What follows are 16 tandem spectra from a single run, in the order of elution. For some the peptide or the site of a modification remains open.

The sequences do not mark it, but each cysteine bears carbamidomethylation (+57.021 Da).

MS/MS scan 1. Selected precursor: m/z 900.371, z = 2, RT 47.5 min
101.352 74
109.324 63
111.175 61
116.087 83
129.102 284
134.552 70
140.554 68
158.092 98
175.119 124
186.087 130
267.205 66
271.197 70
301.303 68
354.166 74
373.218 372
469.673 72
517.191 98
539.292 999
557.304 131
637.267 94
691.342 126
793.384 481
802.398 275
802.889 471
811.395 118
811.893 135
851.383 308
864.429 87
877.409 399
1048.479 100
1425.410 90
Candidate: NADSEIKHST[+79.9663]PS[+79.9663]PTR
Probability correct: 35%
Alternative assignments: NADS[+79.9663]EIKHSTPS[+79.9663]PTR (30%); NADS[+79.9663]EIKHST[+79.9663]PSPTR (10%); NADSEIKHS[+79.9663]TPS[+79.9663]PTR (5%)
Localization is not certain.
Explained peaks, assuming the first: 175.119 (y1); 373.218 (y3); 637.267 (y5); 186.087 (b2); 517.191 (b5); 539.292 (y5-98); 877.409 (b8-18); 158.092 (a2); 851.383 (precursor-98(2+))

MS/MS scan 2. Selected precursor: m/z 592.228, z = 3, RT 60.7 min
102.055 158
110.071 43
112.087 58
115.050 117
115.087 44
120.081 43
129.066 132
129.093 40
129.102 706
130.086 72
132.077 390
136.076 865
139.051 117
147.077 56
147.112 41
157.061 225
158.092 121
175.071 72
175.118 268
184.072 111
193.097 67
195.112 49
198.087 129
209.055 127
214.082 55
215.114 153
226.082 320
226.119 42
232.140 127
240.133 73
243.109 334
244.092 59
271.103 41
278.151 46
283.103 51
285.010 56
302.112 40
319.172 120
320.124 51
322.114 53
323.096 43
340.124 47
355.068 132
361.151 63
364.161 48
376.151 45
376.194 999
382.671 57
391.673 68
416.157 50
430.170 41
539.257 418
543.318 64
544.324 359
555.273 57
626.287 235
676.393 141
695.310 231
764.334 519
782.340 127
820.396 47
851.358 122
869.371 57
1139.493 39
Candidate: NQGGYGGSSSSS[+79.9663]SYGSGR
Probability correct: 90%
Alternative assignments: NQGGYGGSSSS[+79.9663]SSYGSGR (10%)
Localization is not certain.
Explained peaks, assuming the first: 175.118 (y1); 232.140 (y2); 319.172 (y3); 376.194 (y4); 539.257 (y5); 626.287 (y6); 243.109 (b2); 158.092 (y1-17); 695.310 (y7-98); 782.340 (y8-98); 391.673 (y8-98(2+)); 869.371 (y9-98); 226.082 (b2-17); 283.103 (b3-17); 340.124 (b4-17); 215.114 (a2); 115.050 (int(GG)); 147.077 (int(SS-28)); 157.061 (int(SS-18)); 175.071 (int(SS)); 112.087 (imm(R-17)); 136.076 (imm(Y))

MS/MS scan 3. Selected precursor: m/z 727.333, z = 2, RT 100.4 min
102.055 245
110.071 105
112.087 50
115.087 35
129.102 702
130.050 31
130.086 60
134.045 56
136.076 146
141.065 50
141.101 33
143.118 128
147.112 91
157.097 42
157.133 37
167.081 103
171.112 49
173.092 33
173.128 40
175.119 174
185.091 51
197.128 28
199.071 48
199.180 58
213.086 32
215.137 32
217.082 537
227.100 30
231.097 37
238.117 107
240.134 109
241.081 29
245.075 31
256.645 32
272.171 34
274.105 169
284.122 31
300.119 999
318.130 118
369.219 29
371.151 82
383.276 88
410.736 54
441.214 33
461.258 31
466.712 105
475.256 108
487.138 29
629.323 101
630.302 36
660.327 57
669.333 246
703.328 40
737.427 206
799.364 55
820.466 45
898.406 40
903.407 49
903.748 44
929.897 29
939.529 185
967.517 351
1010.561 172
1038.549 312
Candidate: LIRGPAETEATT[+79.9663]D
Probability correct: 85%
Alternative assignments: LIRGPAETEAT[+79.9663]TD (10%)
Localization is not certain.
Explained peaks, assuming the first: 134.045 (y1); 487.138 (y4); 383.276 (b3); 737.427 (b7); 369.219 (b7(2+)); 967.517 (b9); 1038.549 (b10); 217.082 (y2-98); 318.130 (y3-98); 820.466 (b8-18); 410.736 (b8-18(2+)); 475.256 (b9-18(2+)); 199.180 (a2); 939.529 (a9); 1010.561 (a10); 102.055 (imm(E)); 112.087 (imm(R-17))

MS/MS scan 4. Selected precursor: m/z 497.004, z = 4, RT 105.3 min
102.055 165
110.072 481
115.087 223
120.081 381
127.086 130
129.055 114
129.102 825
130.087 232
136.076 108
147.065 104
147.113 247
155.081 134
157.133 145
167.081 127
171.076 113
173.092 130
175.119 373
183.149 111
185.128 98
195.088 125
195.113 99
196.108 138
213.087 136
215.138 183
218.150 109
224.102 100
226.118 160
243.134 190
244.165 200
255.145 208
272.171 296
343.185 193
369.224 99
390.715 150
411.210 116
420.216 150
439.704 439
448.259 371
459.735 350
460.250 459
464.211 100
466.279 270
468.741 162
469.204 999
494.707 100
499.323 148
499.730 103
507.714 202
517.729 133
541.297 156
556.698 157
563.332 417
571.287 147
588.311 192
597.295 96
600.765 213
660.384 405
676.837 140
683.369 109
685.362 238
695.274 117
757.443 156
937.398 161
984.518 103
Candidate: LESTS[+79.9663]PKGGPPPPPPPPPR
Probability correct: 70%
Alternative assignments: LES[+79.9663]TSPKGGPPPPPPPPPR (20%); LEST[+79.9663]SPKGGPPPPPPPPPR (10%)
Localization is not certain.
Explained peaks, assuming the first: 175.119 (y1); 272.171 (y2); 369.224 (y3); 466.279 (y4); 563.332 (y5); 660.384 (y6); 757.443 (y7); 243.134 (b2); 695.274 (b6); 937.398 (b9); 469.204 (b9(2+)); 517.729 (b10(2+)); 255.145 (y2-17); 597.295 (b6-98); 420.216 (b9-98(2+)); 468.741 (b10-98(2+)); 215.138 (a2); 102.055 (imm(E))

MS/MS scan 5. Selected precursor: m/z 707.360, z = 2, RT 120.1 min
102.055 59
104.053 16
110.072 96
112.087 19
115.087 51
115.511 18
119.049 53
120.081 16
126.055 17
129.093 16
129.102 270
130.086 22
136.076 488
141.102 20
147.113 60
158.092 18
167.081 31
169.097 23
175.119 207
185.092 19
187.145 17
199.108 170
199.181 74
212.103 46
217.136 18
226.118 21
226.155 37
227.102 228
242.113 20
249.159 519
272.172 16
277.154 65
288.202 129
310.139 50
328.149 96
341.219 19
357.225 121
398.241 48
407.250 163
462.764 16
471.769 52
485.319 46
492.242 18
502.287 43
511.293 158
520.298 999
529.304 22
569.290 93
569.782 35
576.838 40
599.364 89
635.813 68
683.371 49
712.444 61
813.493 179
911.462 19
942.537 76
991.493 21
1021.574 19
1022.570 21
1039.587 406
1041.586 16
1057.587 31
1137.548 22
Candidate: YIPETLNKS[+79.9663]IR
Probability correct: 99%
Explained peaks: 175.119 (y1); 288.202 (y2); 911.462 (y7); 1137.548 (y9); 569.290 (y9(2+)); 277.154 (b2); 158.092 (y1-17); 357.225 (y3-98); 485.319 (y4-98); 599.364 (y5-98); 712.444 (y6-98); 813.493 (y7-98); 407.250 (y7-98(2+)); 942.537 (y8-98); 471.769 (y8-98(2+)); 1039.587 (y9-98); 520.298 (y9-98(2+)); 576.838 (y10-98(2+)); 249.159 (a2); 199.108 (int(PE-28)); 227.102 (int(PE)); 310.139 (int(PET-18)); 328.149 (int(PET)); 683.371 (int(PETLNK)); 102.055 (imm(E)); 112.087 (imm(R-17)); 136.076 (imm(Y))

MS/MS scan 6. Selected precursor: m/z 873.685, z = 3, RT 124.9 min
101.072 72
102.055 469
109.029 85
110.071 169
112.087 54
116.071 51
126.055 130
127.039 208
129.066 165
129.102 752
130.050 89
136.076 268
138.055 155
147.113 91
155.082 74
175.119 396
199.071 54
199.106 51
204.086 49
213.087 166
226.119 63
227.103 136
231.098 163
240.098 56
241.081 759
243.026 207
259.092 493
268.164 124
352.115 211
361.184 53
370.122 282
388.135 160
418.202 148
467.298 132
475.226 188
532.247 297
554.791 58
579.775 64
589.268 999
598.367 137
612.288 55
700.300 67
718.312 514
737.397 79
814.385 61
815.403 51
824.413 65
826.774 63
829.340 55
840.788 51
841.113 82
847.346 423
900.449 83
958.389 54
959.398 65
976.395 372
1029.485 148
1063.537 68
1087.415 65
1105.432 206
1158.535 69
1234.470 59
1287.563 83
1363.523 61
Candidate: KAGPLGGS[+79.9663]SYEEEEEEEEGGGGGER
Probability correct: 55%
Alternative assignments: KAGPLGGSS[+79.9663]YEEEEEEEEGGGGGER (45%)
Localization is not certain.
Explained peaks, assuming the first: 175.119 (y1); 361.184 (y3); 418.202 (y4); 475.226 (y5); 532.247 (y6); 589.268 (y7); 718.312 (y8); 847.346 (y9); 976.395 (y10); 1105.432 (y11); 1234.470 (y12); 1363.523 (y13); 467.298 (b5); 700.300 (y8-18); 829.340 (y9-18); 958.389 (y10-18); 1087.415 (y11-18); 737.397 (b9-98); 900.449 (b10-98); 1029.485 (b11-98); 1158.535 (b12-98); 579.775 (b12-98(2+)); 1287.563 (b13-98); 101.072 (int(AG-28)); 129.066 (int(AG)); 155.082 (int(GP)); 226.119 (int(AGP)); 231.098 (int(EE-28)); 241.081 (int(EE-18)); 259.092 (int(EE)); 268.164 (int(GPL)); 370.122 (int(EEE-18)); 388.135 (int(EEE)); 102.055 (imm(E)); 112.087 (imm(R-17)); 136.076 (imm(Y)); 959.398 (y10-18+i)

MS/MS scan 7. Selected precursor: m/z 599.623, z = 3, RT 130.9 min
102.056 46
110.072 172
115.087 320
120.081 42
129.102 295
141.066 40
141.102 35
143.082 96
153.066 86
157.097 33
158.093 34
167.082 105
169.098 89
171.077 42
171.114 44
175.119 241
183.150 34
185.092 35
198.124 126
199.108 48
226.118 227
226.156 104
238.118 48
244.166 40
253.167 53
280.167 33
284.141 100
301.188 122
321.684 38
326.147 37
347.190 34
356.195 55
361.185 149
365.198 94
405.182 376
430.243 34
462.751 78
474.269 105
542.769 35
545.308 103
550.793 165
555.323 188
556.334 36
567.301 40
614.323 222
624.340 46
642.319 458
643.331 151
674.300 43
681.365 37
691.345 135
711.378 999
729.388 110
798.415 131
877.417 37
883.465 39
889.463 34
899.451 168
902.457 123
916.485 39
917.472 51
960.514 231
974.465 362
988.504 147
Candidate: LRGLDSSSTAPS[+79.9663]ALGER
Probability correct: 99%
Explained peaks: 175.119 (y1); 361.185 (y3); 474.269 (y4); 545.308 (y5); 405.182 (y7(2+)); 555.323 (b5); 321.684 (b6(2+)); 729.388 (b7); 365.198 (b7(2+)); 917.472 (b9); 988.504 (b10); 158.093 (y1-17); 614.323 (y6-98); 883.465 (y9-98); 253.167 (b2-17); 624.340 (b6-18); 711.378 (b7-18); 356.195 (b7-18(2+)); 798.415 (b8-18); 899.451 (b9-18); 960.514 (a10); 141.102 (int(AP-28)); 169.098 (int(AP)); 171.114 (int(GL)); 102.056 (imm(E))

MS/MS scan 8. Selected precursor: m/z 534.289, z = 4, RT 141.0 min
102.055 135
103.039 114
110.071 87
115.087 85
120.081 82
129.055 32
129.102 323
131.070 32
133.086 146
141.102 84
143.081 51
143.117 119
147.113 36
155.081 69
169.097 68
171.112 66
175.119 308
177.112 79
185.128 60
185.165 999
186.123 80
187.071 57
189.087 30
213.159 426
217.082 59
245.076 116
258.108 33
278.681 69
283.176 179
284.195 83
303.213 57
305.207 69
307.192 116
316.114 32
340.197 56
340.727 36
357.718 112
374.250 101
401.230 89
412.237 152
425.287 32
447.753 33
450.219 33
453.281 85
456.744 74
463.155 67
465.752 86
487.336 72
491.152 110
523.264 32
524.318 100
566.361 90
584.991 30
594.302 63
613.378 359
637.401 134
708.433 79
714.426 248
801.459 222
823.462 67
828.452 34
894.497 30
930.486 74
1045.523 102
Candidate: IVAPGKGILAADESTGS[+79.9663]IAKR
Probability correct: 99%
Explained peaks: 175.119 (y1); 303.213 (y2); 374.250 (y3); 487.336 (y4); 450.219 (y8(2+)); 213.159 (b2); 284.195 (b3); 566.361 (b6); 278.681 (y5-98(2+)); 613.378 (y6-98); 307.192 (y6-98(2+)); 714.426 (y7-98); 357.718 (y7-98(2+)); 801.459 (y8-98); 401.230 (y8-98(2+)); 465.752 (y9-98(2+)); 1045.523 (y10-98); 523.264 (y10-98(2+)); 594.302 (y12-98(2+)); 828.452 (y17-98(2+)); 185.165 (a2); 115.087 (int(AA-28)); 141.102 (int(AP-28)); 143.081 (int(AA)); 143.117 (int(VA-28)); 155.081 (int(PG)); 169.097 (int(AP)); 171.112 (int(VA)); 185.128 (int(LA)); 186.123 (int(GK)); 187.071 (int(AD)); 189.087 (int(ST)); 217.082 (int(ES)); 245.076 (int(DE)); 258.108 (int(AAD)); 283.176 (int(PGK)); 316.114 (int(ADE)); 340.197 (int(PGKG)); 453.281 (int(PGKGI)); 102.055 (imm(E))

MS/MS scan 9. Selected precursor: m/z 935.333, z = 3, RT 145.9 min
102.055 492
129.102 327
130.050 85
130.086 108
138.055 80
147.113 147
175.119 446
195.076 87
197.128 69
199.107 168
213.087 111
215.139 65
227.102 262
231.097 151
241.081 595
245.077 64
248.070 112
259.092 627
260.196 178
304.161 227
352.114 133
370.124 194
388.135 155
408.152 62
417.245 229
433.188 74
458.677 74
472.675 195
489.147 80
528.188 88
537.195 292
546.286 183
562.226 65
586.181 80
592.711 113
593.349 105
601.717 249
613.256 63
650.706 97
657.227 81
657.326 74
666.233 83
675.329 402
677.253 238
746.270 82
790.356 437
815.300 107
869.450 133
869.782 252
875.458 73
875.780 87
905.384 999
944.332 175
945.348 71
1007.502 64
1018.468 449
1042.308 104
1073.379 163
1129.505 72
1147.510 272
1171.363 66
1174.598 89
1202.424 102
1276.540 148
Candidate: EEEEEEEGS[+79.9663]PQEEEEEEEEENR picked at isotope +1
Probability correct: 50%
Explained peaks: 175.119 (y1); 259.092 (b2); 388.135 (b3); 458.677 (y7-18(2+)); 241.081 (b2-18); 370.124 (b3-18); 102.055 (a1); 231.097 (a2)

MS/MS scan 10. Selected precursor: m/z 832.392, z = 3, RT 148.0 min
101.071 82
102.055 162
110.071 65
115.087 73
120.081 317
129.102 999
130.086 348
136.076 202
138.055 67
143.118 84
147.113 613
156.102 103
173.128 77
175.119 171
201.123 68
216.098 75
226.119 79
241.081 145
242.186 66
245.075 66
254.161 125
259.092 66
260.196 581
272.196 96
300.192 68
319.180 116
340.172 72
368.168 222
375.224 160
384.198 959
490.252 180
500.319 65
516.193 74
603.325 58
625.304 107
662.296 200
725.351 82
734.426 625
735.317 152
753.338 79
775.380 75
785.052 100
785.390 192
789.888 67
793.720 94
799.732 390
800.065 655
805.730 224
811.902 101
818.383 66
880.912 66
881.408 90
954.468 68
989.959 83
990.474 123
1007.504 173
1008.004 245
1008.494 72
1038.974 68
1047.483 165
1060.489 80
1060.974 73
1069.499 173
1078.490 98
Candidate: RGTS[+79.9663]PRPPEGGLGYSQLGDDDLK
Probability correct: 85%
Explained peaks: 147.113 (y1); 260.196 (y2); 375.224 (y3); 490.252 (y4); 662.296 (y6); 775.380 (y7); 990.474 (y9); 880.912 (y17(2+)); 1007.504 (y19(2+)); 735.317 (b6); 368.168 (b6(2+)); 753.338 (b14(2+)); 1060.974 (b20(2+)); 129.102 (y1-18); 130.086 (y1-17); 242.186 (y2-18); 384.198 (b4-98); 319.180 (b6-98(2+)); 811.902 (b16-98(2+)); 954.468 (b19-98(2+)); 1069.499 (b21-98(2+)); 799.732 (precursor-98(3+)); 216.098 (int(SQ)); 254.161 (int(PR)); 101.071 (imm(Q)); 102.055 (imm(E)); 136.076 (imm(Y)); 800.065 (precursor-98(3+)+i); 881.408 (y17(2+)+i); 1008.004 (y19(2+)+i)

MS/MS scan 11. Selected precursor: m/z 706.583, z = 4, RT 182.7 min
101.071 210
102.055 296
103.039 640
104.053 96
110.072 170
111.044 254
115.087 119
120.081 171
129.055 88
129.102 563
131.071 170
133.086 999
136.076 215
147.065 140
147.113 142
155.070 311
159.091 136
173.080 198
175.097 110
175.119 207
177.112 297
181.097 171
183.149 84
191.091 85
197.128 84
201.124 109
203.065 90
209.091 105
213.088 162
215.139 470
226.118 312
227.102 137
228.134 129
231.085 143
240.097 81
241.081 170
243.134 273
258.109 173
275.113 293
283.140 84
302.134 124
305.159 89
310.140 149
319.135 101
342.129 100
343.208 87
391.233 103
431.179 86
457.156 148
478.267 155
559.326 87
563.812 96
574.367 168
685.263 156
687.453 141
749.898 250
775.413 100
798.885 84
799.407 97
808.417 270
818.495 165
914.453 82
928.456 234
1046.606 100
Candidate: IESDVQEPT[+79.9663]EPEDDLDIMLGNKKK
Probability correct: 80%
Alternative assignments: IES[+79.9663]DVQEPTEPEDDLDIMLGNKKK (10%)
Localization is not certain.
Explained peaks, assuming the first: 147.113 (y1); 574.367 (y5); 687.453 (y6); 818.495 (y7); 1046.606 (y9); 808.417 (y14(2+)); 243.134 (b2); 129.102 (y1-18); 799.407 (y14-18(2+)); 914.453 (y16-98(2+)); 215.139 (a2); 101.071 (imm(Q)); 102.055 (imm(E)); 104.053 (imm(M))

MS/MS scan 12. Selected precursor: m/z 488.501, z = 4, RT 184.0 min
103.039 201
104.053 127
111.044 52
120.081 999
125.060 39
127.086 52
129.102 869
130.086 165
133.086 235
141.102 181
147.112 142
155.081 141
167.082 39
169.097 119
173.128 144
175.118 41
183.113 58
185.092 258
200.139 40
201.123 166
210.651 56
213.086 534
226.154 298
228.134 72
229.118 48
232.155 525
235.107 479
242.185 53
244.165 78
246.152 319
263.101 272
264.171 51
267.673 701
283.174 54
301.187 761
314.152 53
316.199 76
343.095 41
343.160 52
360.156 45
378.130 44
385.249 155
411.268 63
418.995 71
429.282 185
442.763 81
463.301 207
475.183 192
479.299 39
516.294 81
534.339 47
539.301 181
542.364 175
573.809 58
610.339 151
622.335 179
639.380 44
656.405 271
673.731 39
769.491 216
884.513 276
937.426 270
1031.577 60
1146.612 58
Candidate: APKIS[+79.9663]MPDFDLNLKGPK
Probability correct: 99%
Explained peaks: 147.112 (y1); 244.165 (y2); 301.187 (y3); 429.282 (y4); 542.364 (y5); 656.405 (y6); 769.491 (y7); 385.249 (y7(2+)); 884.513 (y8); 442.763 (y8(2+)); 1031.577 (y9); 516.294 (y9(2+)); 1146.612 (y10); 573.809 (y10(2+)); 622.335 (y11(2+)); 169.097 (b2); 129.102 (y1-18); 130.086 (y1-17); 226.154 (y2-18); 283.174 (y3-18); 411.268 (y4-18); 639.380 (y6-17); 479.299 (b5-98); 610.339 (b6-98); 141.102 (a2); 343.160 (int(DLN)); 360.156 (int(PDF)); 378.130 (int(DFD)); 475.183 (int(PDFD)); 104.053 (imm(M)); 120.081 (imm(F))

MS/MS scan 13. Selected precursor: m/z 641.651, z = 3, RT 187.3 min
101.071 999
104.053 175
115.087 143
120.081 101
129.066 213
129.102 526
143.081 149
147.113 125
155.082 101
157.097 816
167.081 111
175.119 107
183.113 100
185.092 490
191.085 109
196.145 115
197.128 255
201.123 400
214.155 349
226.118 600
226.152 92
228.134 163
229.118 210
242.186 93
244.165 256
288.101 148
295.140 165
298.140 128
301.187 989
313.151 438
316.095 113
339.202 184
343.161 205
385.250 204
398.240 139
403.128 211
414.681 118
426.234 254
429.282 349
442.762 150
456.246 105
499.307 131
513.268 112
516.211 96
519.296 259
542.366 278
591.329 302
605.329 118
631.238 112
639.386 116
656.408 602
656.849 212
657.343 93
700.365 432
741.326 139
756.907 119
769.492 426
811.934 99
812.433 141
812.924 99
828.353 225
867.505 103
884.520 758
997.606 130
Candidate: SPQISMS[+79.9663]DIDLNLKGPK
Probability correct: 99%
Explained peaks: 147.113 (y1); 244.165 (y2); 301.187 (y3); 429.282 (y4); 542.366 (y5); 656.408 (y6); 769.492 (y7); 385.250 (y7(2+)); 884.520 (y8); 442.762 (y8(2+)); 997.606 (y9); 499.307 (y9(2+)); 185.092 (b2); 313.151 (b3); 426.234 (b4); 513.268 (b5); 129.102 (y1-18); 639.386 (y6-17); 591.329 (y11-98(2+)); 656.849 (y12-98(2+)); 700.365 (y13-98(2+)); 756.907 (y14-98(2+)); 167.081 (b2-18); 295.140 (b3-18); 828.353 (b8-98); 157.097 (a2); 398.240 (a4); 155.082 (int(GP)); 183.113 (int(IS-18)); 201.123 (int(IS)); 226.118 (int(PQ)); 228.134 (int(LN)); 229.118 (int(DI)); 242.186 (int(LK)); 339.202 (int(PQI)); 343.161 (int(DLN)); 456.246 (int(IDLN)); 101.071 (imm(Q)); 104.053 (imm(M))

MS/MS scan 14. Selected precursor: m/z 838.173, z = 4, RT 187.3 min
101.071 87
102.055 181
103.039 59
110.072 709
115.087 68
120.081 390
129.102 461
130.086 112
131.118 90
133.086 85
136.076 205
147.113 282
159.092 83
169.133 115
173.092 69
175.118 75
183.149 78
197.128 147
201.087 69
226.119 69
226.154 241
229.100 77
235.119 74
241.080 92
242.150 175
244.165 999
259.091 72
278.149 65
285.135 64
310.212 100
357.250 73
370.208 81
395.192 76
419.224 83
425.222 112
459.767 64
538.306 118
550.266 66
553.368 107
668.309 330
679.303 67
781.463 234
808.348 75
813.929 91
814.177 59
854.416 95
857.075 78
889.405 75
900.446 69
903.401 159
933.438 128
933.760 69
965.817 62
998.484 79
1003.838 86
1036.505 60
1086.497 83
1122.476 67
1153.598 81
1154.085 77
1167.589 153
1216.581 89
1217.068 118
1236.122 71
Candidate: AQRENS[+79.9663]PAAFPDREGVPPTALFHPMPVLPK
Probability correct: 90%
Explained peaks: 147.113 (y1); 244.165 (y2); 357.250 (y3); 553.368 (y5); 781.463 (y7); 459.767 (y8(2+)); 903.401 (b16(2+)); 1086.497 (b20(2+)); 1216.581 (b22(2+)); 857.075 (b23(3+)); 889.405 (b24(3+)); 998.484 (b27(3+)); 129.102 (y1-18); 130.086 (y1-17); 226.154 (y2-18); 668.309 (b6-98); 854.416 (b16-98(2+)); 1167.589 (b22-98(2+)); 1236.122 (b23-98(2+)); 169.133 (int(VP-28)); 173.092 (int(TA)); 197.128 (int(VP)); 229.100 (int(PM)); 235.119 (int(HP)); 285.135 (int(FH)); 310.212 (int(PVL)); 425.222 (int(PMPV)); 538.306 (int(PMPVL)); 101.071 (imm(Q)); 102.055 (imm(E)); 110.072 (imm(H)); 120.081 (imm(F))

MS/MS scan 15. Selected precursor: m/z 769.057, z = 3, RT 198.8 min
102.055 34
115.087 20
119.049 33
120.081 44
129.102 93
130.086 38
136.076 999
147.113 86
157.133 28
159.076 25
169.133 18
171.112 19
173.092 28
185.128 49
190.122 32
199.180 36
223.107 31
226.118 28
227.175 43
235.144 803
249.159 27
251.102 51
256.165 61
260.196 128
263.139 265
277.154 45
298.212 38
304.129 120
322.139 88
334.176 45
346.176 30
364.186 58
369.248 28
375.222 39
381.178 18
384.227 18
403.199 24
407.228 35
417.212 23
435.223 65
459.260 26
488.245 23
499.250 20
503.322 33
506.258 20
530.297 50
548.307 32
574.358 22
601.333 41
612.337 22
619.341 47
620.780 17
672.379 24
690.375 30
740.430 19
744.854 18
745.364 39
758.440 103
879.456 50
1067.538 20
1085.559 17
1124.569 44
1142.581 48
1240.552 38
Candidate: YVASYLLAALGGNSS[+79.9663]PSAKDIK
Probability correct: 75%
Alternative assignments: YVASYLLAALGGNS[+79.9663]SPSAKDIK (15%)
Localization is not certain.
Explained peaks, assuming the first: 147.113 (y1); 260.196 (y2); 375.222 (y3); 503.322 (y4); 574.358 (y5); 758.440 (y7); 1240.552 (y12); 620.780 (y12(2+)); 263.139 (b2); 334.176 (b3); 129.102 (y1-18); 130.086 (y1-17); 740.430 (y7-18); 1085.559 (y11-98); 1142.581 (y12-98); 403.199 (b4-18); 235.144 (a2); 157.133 (int(LA-28)); 159.076 (int(AS)); 171.112 (int(VA)); 185.128 (int(LA)); 199.180 (int(LL-28)); 223.107 (int(SY-28)); 227.175 (int(LL)); 249.159 (int(YL-28)); 251.102 (int(SY)); 256.165 (int(LAA)); 277.154 (int(YL)); 298.212 (int(LLA)); 304.129 (int(ASY-18)); 322.139 (int(ASY)); 346.176 (int(SYL-18)); 364.186 (int(SYL)); 369.248 (int(LLAA)); 435.223 (int(ASYL)); 499.250 (int(PSAKD)); 612.337 (int(PSAKDI)); 136.076 (imm(Y))

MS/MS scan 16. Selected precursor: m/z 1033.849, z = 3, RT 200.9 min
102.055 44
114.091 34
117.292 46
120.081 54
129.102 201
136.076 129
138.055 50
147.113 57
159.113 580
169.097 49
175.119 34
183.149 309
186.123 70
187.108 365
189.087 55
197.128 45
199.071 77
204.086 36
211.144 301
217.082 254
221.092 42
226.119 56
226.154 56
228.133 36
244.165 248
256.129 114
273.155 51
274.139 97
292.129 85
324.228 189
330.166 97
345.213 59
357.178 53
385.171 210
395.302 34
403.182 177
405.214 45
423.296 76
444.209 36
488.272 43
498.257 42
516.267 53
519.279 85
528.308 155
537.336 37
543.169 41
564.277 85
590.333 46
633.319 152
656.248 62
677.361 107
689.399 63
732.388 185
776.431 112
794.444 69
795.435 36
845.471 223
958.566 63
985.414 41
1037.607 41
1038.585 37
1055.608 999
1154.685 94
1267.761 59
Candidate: SVSEINSDDELS[+79.9663]GKGYALVPIIVNSSTPK
Probability correct: 40%
Alternative assignments: SVSEINSDDELSGKGY[+79.9663]ALVPIIVNSSTPK (30%); SVSEINS[+79.9663]DDELSGKGYALVPIIVNSSTPK (25%)
Localization is not certain.
Explained peaks, assuming the first: 147.113 (y1); 244.165 (y2); 345.213 (y3); 519.279 (y5); 633.319 (y6); 732.388 (y7); 845.471 (y8); 1055.608 (y10); 528.308 (y10(2+)); 1154.685 (y11); 1267.761 (y12); 187.108 (b2); 274.139 (b3); 403.182 (b4); 516.267 (b5); 129.102 (y1-18); 226.154 (y2-18); 1037.607 (y10-18); 1038.585 (y10-17); 169.097 (b2-18); 256.129 (b3-18); 385.171 (b4-18); 498.257 (b5-18); 159.113 (a2); 488.272 (a5); 183.149 (int(PI-28)); 186.123 (int(GK)); 189.087 (int(ST)); 197.128 (int(VP)); 199.071 (int(SE-18)); 211.144 (int(PI)); 217.082 (int(SE)); 221.092 (int(GY)); 228.133 (int(IN)); 292.129 (int(GYA)); 324.228 (int(PII)); 330.166 (int(SEI)); 357.178 (int(EIN)); 405.214 (int(GYAL)); 423.296 (int(LVPI)); 444.209 (int(SEIN)); 537.336 (int(PIIVN)); 102.055 (imm(E)); 136.076 (imm(Y))

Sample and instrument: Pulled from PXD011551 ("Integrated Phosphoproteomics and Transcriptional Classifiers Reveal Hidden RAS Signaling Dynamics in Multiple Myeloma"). Biological source: Homo sapiens. Recorded for this sample: health: multiple myeloma; strain: AMO-1; extract: phosphopeptide enrichment (Fe3+-IMAC). The protease here was trypsin. Spectra were acquired by HCD fragmentation; the instrument was Q Exactive Plus.